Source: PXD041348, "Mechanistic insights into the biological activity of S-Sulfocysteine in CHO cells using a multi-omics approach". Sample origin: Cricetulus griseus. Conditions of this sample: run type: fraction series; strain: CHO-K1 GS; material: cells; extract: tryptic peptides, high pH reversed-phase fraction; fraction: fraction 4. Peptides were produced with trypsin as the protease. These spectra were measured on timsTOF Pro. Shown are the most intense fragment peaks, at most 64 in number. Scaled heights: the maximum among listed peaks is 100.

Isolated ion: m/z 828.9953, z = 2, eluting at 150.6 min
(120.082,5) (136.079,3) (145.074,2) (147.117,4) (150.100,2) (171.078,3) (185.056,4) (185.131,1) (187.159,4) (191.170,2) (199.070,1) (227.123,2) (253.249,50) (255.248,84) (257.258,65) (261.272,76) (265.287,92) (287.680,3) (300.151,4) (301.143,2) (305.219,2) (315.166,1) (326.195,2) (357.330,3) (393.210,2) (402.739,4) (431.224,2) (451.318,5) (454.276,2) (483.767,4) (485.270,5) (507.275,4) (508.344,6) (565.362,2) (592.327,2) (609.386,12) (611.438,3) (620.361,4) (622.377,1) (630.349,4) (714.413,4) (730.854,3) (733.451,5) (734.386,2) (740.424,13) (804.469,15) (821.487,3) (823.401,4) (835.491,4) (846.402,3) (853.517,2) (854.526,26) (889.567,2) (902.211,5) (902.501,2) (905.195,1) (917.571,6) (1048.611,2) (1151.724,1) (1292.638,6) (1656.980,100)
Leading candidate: [TMTpro]-SDLLALMTGK[TMTpro]
Match probability: 90%
Modifications: a TMTpro tag on the N-terminus and a TMTpro tag on K10; Chemical formula: C61[13C]14H131N13[15N]4O21S; Intensity explained: 12%; Protein: Sterol carrier protein 2 (Scp2, G3GW11); Species: Cricetulus griseus; Order taken from the database: S1-D2
What each peak is: {"451.318": "y1", "507.275": "b2", "508.344": "y2", "609.386": "y3", "620.361": "b3", "733.451": "b4", "740.424": "y4", "804.469": "b5", "835.491": "y5-H2O", "853.517": "y5", "889.567": "a6", "917.571": "b6", "1048.611": "b7"}